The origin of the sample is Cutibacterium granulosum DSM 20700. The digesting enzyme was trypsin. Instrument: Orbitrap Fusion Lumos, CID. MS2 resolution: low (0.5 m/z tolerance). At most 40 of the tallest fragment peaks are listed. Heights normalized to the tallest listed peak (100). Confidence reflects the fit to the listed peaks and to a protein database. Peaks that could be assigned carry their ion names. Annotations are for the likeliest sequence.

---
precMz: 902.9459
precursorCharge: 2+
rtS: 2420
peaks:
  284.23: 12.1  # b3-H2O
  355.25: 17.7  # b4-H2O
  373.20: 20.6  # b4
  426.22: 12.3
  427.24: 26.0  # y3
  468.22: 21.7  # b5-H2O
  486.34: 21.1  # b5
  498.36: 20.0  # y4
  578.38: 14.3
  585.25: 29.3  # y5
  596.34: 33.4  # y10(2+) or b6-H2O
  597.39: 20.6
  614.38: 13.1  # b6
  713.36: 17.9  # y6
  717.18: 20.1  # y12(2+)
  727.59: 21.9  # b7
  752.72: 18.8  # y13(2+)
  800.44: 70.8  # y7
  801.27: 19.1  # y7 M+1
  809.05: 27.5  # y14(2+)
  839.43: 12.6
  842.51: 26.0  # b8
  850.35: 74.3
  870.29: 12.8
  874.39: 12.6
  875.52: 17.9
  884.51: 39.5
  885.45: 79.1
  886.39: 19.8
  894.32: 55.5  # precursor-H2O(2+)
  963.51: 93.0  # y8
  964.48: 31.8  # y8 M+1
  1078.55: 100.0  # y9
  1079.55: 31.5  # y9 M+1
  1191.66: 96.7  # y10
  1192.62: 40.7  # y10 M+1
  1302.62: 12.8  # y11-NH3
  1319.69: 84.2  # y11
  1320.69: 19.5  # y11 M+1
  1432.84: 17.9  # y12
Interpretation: STLALQLDYSQSAHDR
Assignment confidence: confident
PTMs: none
Chemical formula: C76H121N23O28
Monoisotopic mass: 1803.8751 Da
Matched intensity: 76%
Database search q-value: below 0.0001
Protein match: Thymidine kinase (L860_04765, A0A9X5LSN7)
Protein positions: 16-31
Organism: Cutibacterium granulosum